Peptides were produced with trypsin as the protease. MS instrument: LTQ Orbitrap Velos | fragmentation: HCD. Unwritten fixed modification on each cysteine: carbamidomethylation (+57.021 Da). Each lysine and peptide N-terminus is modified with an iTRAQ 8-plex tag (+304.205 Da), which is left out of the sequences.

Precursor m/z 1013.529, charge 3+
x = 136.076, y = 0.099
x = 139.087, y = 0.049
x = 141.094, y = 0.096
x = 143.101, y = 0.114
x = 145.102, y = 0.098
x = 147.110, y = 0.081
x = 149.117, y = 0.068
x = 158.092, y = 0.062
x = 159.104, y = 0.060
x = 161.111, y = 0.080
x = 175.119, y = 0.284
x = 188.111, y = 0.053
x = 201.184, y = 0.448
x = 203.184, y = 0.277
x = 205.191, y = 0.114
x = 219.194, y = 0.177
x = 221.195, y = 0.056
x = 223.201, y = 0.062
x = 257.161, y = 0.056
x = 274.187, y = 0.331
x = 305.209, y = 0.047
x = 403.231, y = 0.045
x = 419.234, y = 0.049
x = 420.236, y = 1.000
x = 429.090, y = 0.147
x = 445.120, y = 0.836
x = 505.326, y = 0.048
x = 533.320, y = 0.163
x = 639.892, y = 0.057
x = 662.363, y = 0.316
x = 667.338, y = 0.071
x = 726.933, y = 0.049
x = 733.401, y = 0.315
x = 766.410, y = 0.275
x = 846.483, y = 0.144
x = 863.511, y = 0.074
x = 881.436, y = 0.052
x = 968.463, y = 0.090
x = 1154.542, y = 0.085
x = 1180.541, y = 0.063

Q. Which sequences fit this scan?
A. DIEALKSSLQTM(+15.99)ESDVYTEVR
Reliability: 99%

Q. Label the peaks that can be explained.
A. 136.076 = immonium Y, 158.092 = y1-NH3, 175.119 = y1, 257.161 = y2-NH3, 274.187 = y2, 305.209 = intact tag, 403.231 = y3, 420.236 = b1, 505.326 = a2, 533.320 = b2, 639.892 = b6++, 662.363 = b3, 667.338 = y5, 726.933 = b8++, 733.401 = b4, 766.410 = y6, 846.483 = b5, 881.436 = y7, 968.463 = y8, 1180.541 = y10-CH4SO

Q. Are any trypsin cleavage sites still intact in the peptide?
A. 1, on the C-terminal side of K6.

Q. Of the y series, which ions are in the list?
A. y1, y2, y3, y5, y6, y7 and y8.

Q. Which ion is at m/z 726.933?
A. The annotation at m/z 726.933 is b8++, which stands for the first 8 residues (DIEALKSS), charge 2+.

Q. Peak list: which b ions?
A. b1, b2, b3, b4, b5, b6 and b8.